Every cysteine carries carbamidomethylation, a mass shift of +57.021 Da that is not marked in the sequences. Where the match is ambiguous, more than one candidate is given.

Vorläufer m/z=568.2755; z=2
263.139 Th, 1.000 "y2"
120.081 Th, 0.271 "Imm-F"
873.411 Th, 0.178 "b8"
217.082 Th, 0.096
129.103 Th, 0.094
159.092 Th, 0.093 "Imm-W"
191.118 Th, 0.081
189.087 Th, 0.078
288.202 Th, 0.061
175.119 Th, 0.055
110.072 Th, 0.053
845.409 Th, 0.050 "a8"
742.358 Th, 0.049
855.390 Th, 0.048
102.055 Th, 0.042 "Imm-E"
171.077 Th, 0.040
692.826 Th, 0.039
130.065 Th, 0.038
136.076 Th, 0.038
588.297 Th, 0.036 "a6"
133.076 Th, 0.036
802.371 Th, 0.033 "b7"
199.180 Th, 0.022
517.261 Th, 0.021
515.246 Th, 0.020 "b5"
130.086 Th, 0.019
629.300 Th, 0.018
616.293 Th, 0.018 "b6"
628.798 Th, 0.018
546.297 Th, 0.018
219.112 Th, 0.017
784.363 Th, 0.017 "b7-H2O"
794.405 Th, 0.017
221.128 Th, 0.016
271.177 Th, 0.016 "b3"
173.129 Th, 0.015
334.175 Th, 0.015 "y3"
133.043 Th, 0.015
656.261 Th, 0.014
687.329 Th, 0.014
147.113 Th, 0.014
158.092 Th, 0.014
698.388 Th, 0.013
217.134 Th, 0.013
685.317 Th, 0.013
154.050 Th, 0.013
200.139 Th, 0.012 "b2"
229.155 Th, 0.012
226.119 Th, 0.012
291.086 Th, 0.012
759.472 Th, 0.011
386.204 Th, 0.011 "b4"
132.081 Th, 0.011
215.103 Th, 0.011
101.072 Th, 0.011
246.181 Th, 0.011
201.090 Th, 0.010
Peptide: KAADETWAPF
Confidence in the match: very high
Lower-ranked matches: none
Mods: none; Molecular formula: C53H74N12O16; Explained intensity: 60%; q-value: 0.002; Specificity: one end was not made by the enzyme; Residues the ladder does not order: K1-A2, P9-F10

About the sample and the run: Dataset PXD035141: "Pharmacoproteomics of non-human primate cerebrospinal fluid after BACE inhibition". Sample from Macaca mulatta. Conditions of this sample: material: cerebrospinal fluid. Protease used: trypsin. Mass spectrometer: Q Exactive. Fragmentation method: HCD.